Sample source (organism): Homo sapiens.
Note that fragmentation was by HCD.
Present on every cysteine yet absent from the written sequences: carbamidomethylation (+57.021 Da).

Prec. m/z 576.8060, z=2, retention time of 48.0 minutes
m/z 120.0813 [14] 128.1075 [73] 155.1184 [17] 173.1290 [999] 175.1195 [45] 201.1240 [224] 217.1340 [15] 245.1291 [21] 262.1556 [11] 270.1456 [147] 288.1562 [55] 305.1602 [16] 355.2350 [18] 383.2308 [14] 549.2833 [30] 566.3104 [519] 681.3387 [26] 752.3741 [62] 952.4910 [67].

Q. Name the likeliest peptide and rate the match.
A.
* SISIADPFFR: near certain

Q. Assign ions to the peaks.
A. [(173.1290, "a2+"), (566.3104, "y4+"), (201.1240, "b2+"), (270.1456, "b3-H2O+"), (952.4910, "y8+"), (752.3741, "y6+"), (288.1562, "b3+"), (175.1195, "y1+"), (549.2833, "y4-NH3+"), (681.3387, "y5+"), (245.1291, "int(PF)"), (305.1602, "y2-NH3+"), (217.1340, "int(PF-CO)"), (120.0813, "F immonium"), (383.2308, "b4-H2O+")]